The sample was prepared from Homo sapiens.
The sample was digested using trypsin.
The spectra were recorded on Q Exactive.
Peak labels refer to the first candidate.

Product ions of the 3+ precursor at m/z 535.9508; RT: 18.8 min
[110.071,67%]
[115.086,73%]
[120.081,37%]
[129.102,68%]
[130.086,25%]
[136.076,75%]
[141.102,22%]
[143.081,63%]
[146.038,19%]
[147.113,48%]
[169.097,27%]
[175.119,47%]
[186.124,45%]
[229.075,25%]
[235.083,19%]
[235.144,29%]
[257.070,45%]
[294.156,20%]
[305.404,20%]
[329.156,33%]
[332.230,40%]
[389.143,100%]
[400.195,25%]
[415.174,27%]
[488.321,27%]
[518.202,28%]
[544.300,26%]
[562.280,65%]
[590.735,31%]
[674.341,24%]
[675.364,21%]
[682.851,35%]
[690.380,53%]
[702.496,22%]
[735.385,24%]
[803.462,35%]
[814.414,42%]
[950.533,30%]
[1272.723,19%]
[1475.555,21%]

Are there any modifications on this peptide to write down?
Yes, as follows: carbamidomethylation on K13.

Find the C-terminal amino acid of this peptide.
The residue is lysine (K).

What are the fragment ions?
mz,ion
110.07,imm H
115.09,a2
120.08,imm F
129.10,y1-H2O
130.09,y1-NH3
136.08,imm Y
143.08,b2
147.11,y1
332.23,y2
415.17,internal-YNH
488.32,y4
544.30,y9²⁺
674.34,y11-NH3²⁺
682.85,y11²⁺
690.38,y6
803.46,y7
950.53,y8

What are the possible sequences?
AAVYNHFISDGVK[Carbamidomethyl]K
Confidence: 90%

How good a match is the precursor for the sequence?
-0.3 ppm, based on a calculated m/z of 535.9510.

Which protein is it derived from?
Complement C3 (C3, Q2UVX4, Bos taurus), residues 913 to 926.

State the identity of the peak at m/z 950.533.
The signal at m/z 950.533 is annotated y8: the last 8 residues (FISDGVKK), charge 1+.